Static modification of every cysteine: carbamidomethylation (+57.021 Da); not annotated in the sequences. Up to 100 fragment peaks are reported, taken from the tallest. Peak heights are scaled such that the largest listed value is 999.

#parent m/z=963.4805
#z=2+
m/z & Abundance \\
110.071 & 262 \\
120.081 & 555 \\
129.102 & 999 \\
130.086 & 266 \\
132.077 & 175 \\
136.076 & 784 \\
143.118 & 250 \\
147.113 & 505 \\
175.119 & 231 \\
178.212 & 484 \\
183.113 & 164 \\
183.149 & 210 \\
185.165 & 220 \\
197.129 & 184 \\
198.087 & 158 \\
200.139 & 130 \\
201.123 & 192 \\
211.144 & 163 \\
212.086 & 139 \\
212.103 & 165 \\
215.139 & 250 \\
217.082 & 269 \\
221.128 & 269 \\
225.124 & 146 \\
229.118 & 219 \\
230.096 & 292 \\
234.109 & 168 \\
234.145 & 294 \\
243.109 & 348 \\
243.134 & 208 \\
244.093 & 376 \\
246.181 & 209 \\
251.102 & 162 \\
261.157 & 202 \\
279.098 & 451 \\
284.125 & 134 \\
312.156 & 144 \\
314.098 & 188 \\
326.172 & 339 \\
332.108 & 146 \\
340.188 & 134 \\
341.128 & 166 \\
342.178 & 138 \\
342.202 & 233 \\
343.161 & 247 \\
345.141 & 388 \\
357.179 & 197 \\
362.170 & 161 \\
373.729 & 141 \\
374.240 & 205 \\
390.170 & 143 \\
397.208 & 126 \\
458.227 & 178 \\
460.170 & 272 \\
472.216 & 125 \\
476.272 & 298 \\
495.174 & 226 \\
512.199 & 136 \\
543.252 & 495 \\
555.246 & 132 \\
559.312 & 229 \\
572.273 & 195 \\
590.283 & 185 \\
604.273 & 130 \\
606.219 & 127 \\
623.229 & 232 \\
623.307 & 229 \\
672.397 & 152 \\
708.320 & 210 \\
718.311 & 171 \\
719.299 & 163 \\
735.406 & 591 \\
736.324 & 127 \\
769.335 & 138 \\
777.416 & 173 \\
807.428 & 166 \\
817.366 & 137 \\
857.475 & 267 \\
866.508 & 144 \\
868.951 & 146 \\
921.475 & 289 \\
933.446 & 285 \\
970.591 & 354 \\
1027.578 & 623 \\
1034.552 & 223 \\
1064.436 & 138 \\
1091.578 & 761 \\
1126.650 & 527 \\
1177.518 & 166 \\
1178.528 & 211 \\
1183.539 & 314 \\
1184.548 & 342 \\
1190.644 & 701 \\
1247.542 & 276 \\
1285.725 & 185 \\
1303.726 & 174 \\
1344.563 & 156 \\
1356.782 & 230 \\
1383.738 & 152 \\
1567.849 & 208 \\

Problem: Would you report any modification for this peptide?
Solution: Yes. Present: oxidation on M13.

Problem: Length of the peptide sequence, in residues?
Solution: The peptide is 17 residues long.

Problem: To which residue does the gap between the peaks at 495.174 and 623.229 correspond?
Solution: The observed gap, 128.055, agrees with the residue mass of glutamine (Q), 128.059.

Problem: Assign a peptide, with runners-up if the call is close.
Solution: {"YDTDQIVGLNALM[Oxidation]ELSK": "99%"}

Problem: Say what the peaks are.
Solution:
129.10 y(1)-H2O
130.09 y(1)-NH3
136.08 Y immonium
147.11 y(1)
234.15 y(2)
251.10 a(2)
279.10 b(2)
314.10 int(DTD-H2O)
332.11 int(DTD)
345.14 int(TDQ)
357.18 int(DQI)
390.17 int(LM[Oxidation]E)
458.23 int(TDQI)
460.17 int(DTDQ)
476.27 y(4)
495.17 b(4)
559.31 y(5)-CH4SO
623.23 b(5)
623.31 y(5)
672.40 y(6)-CH4SO
718.31 b(6)-H2O
807.43 y(7)
817.37 b(7)-H2O
857.48 y(8)-CH4SO
921.48 y(8)
1027.58 y(10)-CH4SO
1034.55 y(9)
1091.58 y(10)
1126.65 y(11)-CH4SO
1190.64 y(11)
1285.73 y(12)-H2O
1303.73 y(12)

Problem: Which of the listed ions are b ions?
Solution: b2, b4 and b5.

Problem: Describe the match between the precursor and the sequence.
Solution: The m/z calculates to 963.4799, so the error is +0.7 ppm.